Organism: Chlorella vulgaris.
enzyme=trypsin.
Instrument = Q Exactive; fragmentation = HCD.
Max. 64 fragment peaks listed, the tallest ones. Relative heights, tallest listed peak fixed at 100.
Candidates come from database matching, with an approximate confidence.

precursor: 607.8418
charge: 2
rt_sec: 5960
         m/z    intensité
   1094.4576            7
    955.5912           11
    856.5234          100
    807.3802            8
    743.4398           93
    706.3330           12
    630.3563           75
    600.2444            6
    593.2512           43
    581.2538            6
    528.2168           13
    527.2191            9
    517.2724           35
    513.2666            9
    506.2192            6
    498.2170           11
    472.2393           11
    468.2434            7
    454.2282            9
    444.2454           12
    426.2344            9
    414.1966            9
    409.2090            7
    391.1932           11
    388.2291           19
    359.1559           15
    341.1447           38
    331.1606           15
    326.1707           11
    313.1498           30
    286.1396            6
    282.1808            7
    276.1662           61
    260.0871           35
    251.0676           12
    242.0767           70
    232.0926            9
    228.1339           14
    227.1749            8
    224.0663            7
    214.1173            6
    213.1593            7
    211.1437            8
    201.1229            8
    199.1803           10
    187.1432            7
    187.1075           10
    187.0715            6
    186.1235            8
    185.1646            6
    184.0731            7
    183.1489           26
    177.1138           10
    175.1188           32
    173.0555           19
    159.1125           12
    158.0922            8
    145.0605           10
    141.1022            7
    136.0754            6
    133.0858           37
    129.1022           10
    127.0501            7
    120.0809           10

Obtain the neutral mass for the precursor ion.
That works out to 1213.669 Da: (m/z − 1.00728) × 2.

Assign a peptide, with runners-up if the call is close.
1. N(+0.98)GSVLLLENVR	0.99

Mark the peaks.
145.0605 (a2), 158.0922 (y1-NH3), 159.1125 (int. SV-CO), 173.0555 (b2), 175.1188 (y1), 185.1646 (int. VL-CO), 186.1235 (int. NV-CO), 187.1075 (int. SV), 199.1803 (int. LL-CO), 213.1593 (int. VL), 214.1173 (int. NV), 227.1749 (int. LL), 232.0926 (a3), 242.0767 (b3-H2O), 260.0871 (b3), 331.1606 (a4), 341.1447 (b4-H2O), 359.1559 (b4), 388.2291 (y3), 444.2454 (a5), 454.2282 (b5-H2O), 472.2393 (b5), 517.2724 (y4), 630.3563 (y5), 743.4398 (y6), 856.5234 (y7), 955.5912 (y8)

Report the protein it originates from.
Phosphoglycerate kinase (D9Q98_003661, A0A9D4TT17), residues 176 to 186.

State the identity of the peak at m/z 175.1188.
At m/z 175.1188: y1, corresponding to the last residue (R), charge 1+.

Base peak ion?
For m/z 856.5234, the assignment is y7: the last 7 residues (LLLENVR), charge 1+.